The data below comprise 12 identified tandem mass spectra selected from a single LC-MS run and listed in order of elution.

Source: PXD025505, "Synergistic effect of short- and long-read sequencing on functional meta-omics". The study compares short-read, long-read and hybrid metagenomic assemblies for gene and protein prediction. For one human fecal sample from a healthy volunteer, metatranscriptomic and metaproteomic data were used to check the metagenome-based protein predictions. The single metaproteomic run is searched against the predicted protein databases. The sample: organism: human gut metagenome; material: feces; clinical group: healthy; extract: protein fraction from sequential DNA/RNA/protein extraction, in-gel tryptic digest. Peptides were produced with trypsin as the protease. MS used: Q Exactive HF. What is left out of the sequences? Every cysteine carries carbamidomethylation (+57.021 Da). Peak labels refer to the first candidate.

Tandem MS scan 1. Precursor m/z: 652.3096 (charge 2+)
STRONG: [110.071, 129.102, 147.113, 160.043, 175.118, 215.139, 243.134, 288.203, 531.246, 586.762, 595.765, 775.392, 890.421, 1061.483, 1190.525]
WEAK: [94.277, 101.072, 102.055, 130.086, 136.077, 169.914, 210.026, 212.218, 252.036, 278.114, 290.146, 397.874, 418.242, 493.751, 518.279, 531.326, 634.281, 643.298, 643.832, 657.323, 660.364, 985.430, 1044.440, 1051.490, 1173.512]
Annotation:
y1 +R	175.118
y2 +D	290.146
y3 +K	418.242
y4 +I	531.326
y5 +E	660.364
y6 +D	775.392
y7 +D	890.421
y9 +GN	1061.483
y9^2	531.246
y10 +E	1190.525
y10^2	595.765
b2 +IE	243.134
y10-18^2	586.762
a2	215.139
p-18^2	643.298
imm. E	102.055
Match: IEGNDDEIKDR
Match probability: 0.99

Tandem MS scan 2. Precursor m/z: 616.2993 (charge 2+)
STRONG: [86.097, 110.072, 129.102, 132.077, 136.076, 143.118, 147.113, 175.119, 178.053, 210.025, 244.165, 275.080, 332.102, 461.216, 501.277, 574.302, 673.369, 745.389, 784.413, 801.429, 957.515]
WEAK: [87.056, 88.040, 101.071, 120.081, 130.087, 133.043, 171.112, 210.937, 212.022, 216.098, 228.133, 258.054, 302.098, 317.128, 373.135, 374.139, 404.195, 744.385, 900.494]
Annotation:
y1 +K	147.113
y2 +P	244.165
y3 +C	404.195
y4 +G	461.216
y5 +I	574.302
y6 +V	673.369
y7 +Q	801.429
y8 +V	900.494
y9 +G	957.515
b2 +NC	275.080
b3 +G	332.102
y1-18	129.102
y1-17	130.087
b2-17	258.054
a1	87.056
int IG-28	143.118
int IG	171.112
int VQ	228.133
int CGV	317.128
imm. L/I	86.097
imm. Q	101.071
imm. C(cam)	133.043
Match: NCGVQVIGCPK
Match probability: 0.99

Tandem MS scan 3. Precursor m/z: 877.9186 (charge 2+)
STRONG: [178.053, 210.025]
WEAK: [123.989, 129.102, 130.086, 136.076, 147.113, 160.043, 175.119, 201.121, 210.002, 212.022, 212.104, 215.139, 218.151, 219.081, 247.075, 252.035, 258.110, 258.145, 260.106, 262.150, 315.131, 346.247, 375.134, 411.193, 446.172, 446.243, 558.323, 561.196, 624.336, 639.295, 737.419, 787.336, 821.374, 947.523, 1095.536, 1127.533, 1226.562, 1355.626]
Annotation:
y1 +K	147.113
y2 +A	218.151
y3 +K	346.247
y5 +YD	624.336
y6 +I	737.419
y9 +NED	1095.536
y10 +M	1226.562
y11 +E	1355.626
y14^2 +GTQ	821.374
y1-18	129.102
y1-17	130.086
y2-17	201.121
imm. Y	136.076
Match: IGTQEMNEDIYDKAK
Match probability: 0.90

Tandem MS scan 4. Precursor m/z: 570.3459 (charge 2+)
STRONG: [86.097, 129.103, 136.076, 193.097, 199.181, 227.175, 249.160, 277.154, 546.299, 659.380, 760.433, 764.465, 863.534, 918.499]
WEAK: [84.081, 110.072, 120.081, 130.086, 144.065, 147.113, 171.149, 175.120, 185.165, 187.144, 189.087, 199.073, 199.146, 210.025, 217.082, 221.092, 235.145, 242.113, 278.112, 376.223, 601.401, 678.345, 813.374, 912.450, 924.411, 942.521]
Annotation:
y1 +K	147.113
y6	601.401
y7 +Y	764.465
y8 +V	863.534
b2 +YL	277.154
b3 +V	376.223
y1-18	129.103
y1-17	130.086
a2	249.160
imm. K-17	84.081
imm. L/I	86.097
imm. Y	136.076
Match: YLVYAAALKK
Match probability: 0.90
Further peaks fit a co-eluting peptide: GYGTTLGNSLR/2 at m/z 569.80, with y1 175.120, b2 221.092, b3 278.112, y5 546.299, y6 659.380, y7 760.433, y9 918.499

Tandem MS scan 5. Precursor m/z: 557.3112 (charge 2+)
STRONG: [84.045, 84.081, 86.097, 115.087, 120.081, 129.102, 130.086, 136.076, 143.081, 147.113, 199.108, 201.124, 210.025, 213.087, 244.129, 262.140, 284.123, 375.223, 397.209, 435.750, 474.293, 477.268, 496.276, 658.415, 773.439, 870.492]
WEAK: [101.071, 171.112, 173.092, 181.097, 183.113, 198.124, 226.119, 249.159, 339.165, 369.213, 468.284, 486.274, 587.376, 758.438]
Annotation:
y1 +K	147.113
y2 +D	262.140
y3 +I	375.223
y4 +V	474.293
y5 +I	587.376
y6 +A	658.415
y7 +D	773.439
y8 +P	870.492
y8^2	435.750
y9^2 +T	486.274
b2 +AA	143.081
b3 +T	244.129
y1-18	129.102
y1-17	130.086
y9-18^2	477.268
b3-18	226.119
a2	115.087
int TP-28	171.112
int AT	173.092
int TP-18	181.097
int TP	199.108
int PD	213.087
int PDA	284.123
int PDAI	397.209
int PDAIV	496.276
imm. K-17	84.081
imm. L/I	86.097
Match: AATPDAIVIDK
Match probability: 0.99

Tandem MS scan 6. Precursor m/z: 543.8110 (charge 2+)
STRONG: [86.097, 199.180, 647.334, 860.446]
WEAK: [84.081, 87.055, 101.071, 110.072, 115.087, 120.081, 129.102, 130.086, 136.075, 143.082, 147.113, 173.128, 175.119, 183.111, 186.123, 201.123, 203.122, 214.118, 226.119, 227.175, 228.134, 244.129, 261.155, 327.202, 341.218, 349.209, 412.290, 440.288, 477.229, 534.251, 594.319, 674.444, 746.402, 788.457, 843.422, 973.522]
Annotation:
y1 +K	147.113
y2 +N	261.155
y4 +SE	477.229
y5 +G	534.251
y6 +L	647.334
y7 +V	746.402
y8 +N	860.446
y9 +I	973.522
b2 +II	227.175
b3 +N	341.218
b4 +V	440.288
y1-18	129.102
y1-17	130.086
y2-17	244.129
y8-17	843.422
a2	199.180
a4	412.290
int NV-28	186.123
int NV	214.118
int IN	228.134
int INV	327.202
imm. K-17	84.081
imm. L/I	86.097
imm. N	87.055
Match: IINVLGSENK
Match probability: 0.99

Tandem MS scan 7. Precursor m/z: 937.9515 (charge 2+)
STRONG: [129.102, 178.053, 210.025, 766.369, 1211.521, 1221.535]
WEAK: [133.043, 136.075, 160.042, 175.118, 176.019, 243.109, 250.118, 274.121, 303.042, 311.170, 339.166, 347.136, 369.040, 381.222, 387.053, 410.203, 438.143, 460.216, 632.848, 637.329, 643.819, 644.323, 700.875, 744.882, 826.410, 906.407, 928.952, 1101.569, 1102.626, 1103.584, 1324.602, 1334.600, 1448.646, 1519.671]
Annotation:
y11	1221.535
y12 +L	1334.600
y13 +N	1448.646
b2 +QN	243.109
y1-18	129.102
b3-17	339.166
b4-17	410.203
b6-17	637.329
p-18^2	928.952
imm. Y	136.075
Match: QNIANLPEGNDYEQAAK
Match probability: 0.90

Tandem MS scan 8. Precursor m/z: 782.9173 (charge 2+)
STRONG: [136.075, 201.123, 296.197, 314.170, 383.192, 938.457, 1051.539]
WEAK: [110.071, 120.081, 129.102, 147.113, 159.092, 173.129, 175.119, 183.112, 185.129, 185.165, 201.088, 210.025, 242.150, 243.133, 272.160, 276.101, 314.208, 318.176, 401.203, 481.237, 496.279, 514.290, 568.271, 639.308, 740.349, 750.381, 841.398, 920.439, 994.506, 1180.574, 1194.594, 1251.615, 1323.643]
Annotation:
y1 +K	147.113
y3 +GN	318.176
y4 +Y	481.237
y5 +S	568.271
y6 +A	639.308
y7 +T	740.349
y8 +T	841.398
y9 +P	938.457
y10 +L	1051.539
y11 +E	1180.574
y12 +A	1251.615
b2 +IS	201.123
b3 +I	314.208
b5 +AE	514.290
y1-18	129.102
y9-18	920.439
b2-18	183.112
b3-18	296.197
b5-18	496.279
a2	173.129
int IA	185.129
int AE	201.088
int EL	243.133
int SIA	272.160
int IAE	314.170
int SIAE	401.203
imm. Y	136.075
Match: ISIAELPTTASYGNK
Match probability: 0.99

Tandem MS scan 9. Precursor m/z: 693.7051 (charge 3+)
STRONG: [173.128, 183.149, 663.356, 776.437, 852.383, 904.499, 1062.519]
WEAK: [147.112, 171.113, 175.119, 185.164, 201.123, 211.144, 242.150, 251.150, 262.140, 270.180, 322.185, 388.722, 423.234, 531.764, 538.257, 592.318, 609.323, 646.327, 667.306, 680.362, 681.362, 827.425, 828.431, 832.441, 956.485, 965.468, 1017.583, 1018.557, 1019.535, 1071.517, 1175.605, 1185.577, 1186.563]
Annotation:
y1 +R	175.119
y3 +TF	423.234
y4 +D	538.257
y5 +E	667.306
y7 +GQ	852.383
y8 +I	965.468
y9 +P	1062.519
y9^2	531.764
y10 +L	1175.605
b2 +LH	251.150
b3 +A	322.185
b6 +NGV	592.318
b7 +A	663.356
b8 +I	776.437
b8^2	388.722
b9 +Q	904.499
b10 +L	1017.583
b7-17	646.327
int VA	171.113
int LP-28	183.149
int LP	211.144
int IQ	242.150
Match: LHANGVAIQLPIGQEDTFR
Match probability: 0.99

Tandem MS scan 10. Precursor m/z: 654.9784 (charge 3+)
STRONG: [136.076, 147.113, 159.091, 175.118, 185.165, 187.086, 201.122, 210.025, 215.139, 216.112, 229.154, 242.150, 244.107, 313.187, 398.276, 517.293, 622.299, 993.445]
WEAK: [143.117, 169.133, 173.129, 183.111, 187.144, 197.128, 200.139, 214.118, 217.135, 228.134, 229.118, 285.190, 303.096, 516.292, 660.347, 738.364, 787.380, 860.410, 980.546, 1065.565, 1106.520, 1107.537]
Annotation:
y1 +K	147.113
y5	660.347
y8 +AM[Oxidation]D	993.445
y9 +I	1106.520
y10^2 +H	622.299
y14^2	860.410
b2 +GW	244.107
a2	216.112
imm. W	159.091
Match: GWFDITHIAM[Oxidation]DERPMK
Match probability: 0.90

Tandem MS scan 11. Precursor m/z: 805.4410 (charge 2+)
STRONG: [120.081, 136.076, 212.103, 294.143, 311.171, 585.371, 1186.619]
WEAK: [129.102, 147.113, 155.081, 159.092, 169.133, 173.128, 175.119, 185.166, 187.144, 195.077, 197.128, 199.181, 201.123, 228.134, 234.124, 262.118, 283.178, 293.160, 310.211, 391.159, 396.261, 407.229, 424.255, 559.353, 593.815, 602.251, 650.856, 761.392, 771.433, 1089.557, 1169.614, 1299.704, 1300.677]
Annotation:
y1 +R	175.119
y5	585.371
y7 +AD	771.433
y10 +GFN	1089.557
y11 +P	1186.619
y11^2	593.815
y12 +L	1299.704
b2 +NP	212.103
b3 +V	311.171
b4 +L	424.255
b2-17	195.077
b3-18	293.160
b3-17	294.143
b4-17	407.229
a3	283.178
a4	396.261
int PG	155.081
int PV-28	169.133
int SI-28	173.128
int PV	197.128
int SI	201.123
int FN-28	234.124
int FN	262.118
int PVL	310.211
imm. F	120.081
Match: NPVLPGFNADPSIIR
Match probability: 0.99

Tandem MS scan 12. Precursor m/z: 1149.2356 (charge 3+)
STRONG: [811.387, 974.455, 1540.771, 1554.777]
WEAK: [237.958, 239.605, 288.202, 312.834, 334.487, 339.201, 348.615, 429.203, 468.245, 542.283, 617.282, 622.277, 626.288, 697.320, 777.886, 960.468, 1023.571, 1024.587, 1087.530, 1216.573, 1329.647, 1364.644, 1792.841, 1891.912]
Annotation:
y2 +LR	288.202
y7	811.387
y8 +Y	974.455
y9 +I	1087.530
y10 +E	1216.573
y11 +L	1329.647
y13 +PQ	1554.777
y13^2	777.886
b12^2	626.288
b13 +I	1364.644
b17	1792.841
b18 +V	1891.912
b12-18^2	617.282
int PQL	339.201
int PQLE	468.245
Match: VLGMTPDHQGNTIIEADVPQLEIYGYSTDLR
Match probability: 0.90